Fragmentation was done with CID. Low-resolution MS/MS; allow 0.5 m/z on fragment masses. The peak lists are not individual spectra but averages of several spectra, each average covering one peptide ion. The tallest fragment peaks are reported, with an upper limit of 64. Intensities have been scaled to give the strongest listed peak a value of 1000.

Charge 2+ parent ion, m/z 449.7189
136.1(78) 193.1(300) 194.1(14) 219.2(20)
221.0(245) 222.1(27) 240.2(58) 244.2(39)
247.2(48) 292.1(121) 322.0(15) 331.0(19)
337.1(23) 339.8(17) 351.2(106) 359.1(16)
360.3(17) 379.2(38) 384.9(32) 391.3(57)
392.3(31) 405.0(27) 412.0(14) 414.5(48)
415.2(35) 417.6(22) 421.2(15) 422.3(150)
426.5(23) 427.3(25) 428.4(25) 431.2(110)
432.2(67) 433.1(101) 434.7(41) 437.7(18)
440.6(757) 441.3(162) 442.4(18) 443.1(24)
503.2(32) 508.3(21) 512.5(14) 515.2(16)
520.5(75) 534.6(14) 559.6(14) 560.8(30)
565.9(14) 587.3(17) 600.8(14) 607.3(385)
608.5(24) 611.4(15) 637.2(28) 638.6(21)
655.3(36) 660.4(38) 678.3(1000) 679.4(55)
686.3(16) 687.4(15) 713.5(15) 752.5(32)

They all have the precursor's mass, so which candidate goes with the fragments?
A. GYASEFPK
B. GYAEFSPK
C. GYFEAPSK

A (GYASEFPK).

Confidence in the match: very high
Peak assignments: y6 (678.3); precursor-18^2+ (440.6); y5 (607.3); a2 (193.1); b2 (221.0); b3 (292.1); a4 (351.2); immonium Y (136.1); y3 (391.3); y6 13C (679.4); y2 (244.2); b4 (379.2); y6-18 (660.4); b6 (655.3); y4-17 (503.2); b6-18 (637.2); b5 (508.3)